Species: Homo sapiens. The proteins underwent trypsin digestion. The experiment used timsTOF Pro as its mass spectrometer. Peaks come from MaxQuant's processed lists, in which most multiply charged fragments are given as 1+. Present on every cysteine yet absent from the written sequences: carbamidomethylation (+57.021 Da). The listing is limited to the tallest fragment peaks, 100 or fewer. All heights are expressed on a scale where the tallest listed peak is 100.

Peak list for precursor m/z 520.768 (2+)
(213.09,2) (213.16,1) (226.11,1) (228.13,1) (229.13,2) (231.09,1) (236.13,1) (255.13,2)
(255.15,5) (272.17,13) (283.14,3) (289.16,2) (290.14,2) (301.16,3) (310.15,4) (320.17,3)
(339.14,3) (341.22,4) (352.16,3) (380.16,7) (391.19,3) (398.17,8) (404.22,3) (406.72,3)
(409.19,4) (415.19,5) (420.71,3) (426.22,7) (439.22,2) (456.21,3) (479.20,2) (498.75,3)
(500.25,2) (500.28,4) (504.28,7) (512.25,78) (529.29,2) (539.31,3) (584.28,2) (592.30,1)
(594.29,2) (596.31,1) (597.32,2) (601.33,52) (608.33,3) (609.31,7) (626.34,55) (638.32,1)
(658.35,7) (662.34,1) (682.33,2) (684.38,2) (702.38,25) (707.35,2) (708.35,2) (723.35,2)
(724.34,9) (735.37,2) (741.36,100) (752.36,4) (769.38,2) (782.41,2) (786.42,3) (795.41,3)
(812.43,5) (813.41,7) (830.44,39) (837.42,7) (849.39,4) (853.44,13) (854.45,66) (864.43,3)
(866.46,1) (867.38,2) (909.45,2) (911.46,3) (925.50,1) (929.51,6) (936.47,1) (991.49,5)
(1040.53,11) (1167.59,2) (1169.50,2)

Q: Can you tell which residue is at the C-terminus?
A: Arginine [R].

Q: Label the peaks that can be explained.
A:
289.16 → y2+
426.22 → y3+
626.34 → y5+
741.36 → y6+
854.45 → y7+
415.19 → b3+
752.36 → b6+
409.19 → y3-NH3+
608.33 → y5-H2O+
609.31 → y5-NH3+
723.35 → y6-H2O+
724.34 → y6-NH3+
837.42 → y7-NH3+
849.39 → b7-NH3+
272.17 → a2+
512.25 → precursor-NH3++
339.14 → int(SHN)

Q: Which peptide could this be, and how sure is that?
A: WLDLSHNR
How sure: almost certain, 99%

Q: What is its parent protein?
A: Insulin-like growth factor-binding protein complex acid labile subunit (IGFALS, P35858), residues 270 to 277.

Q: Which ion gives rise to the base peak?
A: m/z 741.36 is identified as y6+, representing the last 6 residues (DLSHNR), charge 1+.

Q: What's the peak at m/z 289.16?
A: The peak at m/z 289.16 is y2+: the last 2 residues (NR), charge 1+.